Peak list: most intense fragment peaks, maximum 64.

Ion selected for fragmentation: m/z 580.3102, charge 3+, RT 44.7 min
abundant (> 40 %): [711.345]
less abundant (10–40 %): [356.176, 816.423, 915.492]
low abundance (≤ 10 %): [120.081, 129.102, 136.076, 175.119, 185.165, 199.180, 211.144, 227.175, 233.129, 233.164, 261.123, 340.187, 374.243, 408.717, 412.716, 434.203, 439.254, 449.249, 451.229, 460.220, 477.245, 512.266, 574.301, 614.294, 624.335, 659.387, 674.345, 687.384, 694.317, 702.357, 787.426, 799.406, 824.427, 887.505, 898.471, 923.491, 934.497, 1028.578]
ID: KYNAPLEVLPYFER (0.99)
PTMs: none
Chemical formula: C83H123N19O22
Calculated mass: 1737.9090 Da
Bonds covered: 9 of 13
Neutral mass: 1737.909 Da
Matched peaks: 175.12 (y1), 451.23 (y3), 614.29 (y4), 711.35 (y5), 356.18 (y5(2+)), 824.43 (y6), 412.72 (y6(2+)), 923.49 (y7), 477.25 (b4), 574.30 (b5), 687.38 (b6), 816.42 (b7), 408.72 (b7(2+)), 915.49 (b8), 1028.58 (b9), 434.20 (y3-17), 694.32 (y5-17), 460.22 (b4-17), 799.41 (b7-17), 898.47 (b8-17), 449.25 (b8-18(2+)), 659.39 (a6), 211.14 (internal PL), 233.13 (internal PY-28), 261.12 (internal PY), 340.19 (internal PLE), 439.25 (internal PLEV), 120.08 (imm(F)), 136.08 (imm(Y))

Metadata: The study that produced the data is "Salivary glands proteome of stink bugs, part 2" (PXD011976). Organism(s): Nezara viridula. Sample conditions: material: salivary glands; sex and stage: mature female; extract: soluble protein extract, trypsin digest. The enzyme used for digestion was trypsin. Mass spectrometer: Q Exactive Plus.